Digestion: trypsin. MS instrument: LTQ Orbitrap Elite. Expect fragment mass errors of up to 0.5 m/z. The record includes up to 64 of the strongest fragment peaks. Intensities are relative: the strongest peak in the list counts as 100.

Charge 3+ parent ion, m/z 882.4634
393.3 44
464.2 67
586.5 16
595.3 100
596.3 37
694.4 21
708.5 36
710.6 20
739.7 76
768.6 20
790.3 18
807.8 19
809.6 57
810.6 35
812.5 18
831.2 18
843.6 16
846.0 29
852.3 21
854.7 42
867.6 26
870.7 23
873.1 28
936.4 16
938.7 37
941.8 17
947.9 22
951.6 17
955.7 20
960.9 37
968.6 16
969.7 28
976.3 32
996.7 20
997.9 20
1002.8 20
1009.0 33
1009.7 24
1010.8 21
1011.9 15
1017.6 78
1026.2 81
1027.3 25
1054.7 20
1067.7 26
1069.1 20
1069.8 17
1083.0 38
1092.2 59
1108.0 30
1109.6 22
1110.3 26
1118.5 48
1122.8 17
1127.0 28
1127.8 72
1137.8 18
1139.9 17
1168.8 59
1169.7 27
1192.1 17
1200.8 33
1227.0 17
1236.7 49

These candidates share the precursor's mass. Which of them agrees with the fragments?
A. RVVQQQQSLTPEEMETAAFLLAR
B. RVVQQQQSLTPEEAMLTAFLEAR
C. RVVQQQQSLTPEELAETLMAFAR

Answer: C (RVVQQQQSLTPEELAETLMAFAR). The counts of b and y ions that match are 9 for A, 10 for B and 20 for C.

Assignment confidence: firm
Peak annotations: y3+ (393.3) | y4+ (464.2) | y5+ (595.3) | y6+ (708.5) | y7+ (809.6) | y8+ (938.7) | y9+ (1009.7) | y10+ (1122.8) | y14++ (790.3) | b7+ (867.6) | b9+ (1067.7) | b10+ (1168.8) | b15++ (854.7) | b17++ (969.7) | b18++ (1026.2) | b21++ (1200.8) | y13++ or b6+ (739.7) | y5+ isotope (596.3) | y7+ isotope (810.6) | b10+ isotope (1169.7)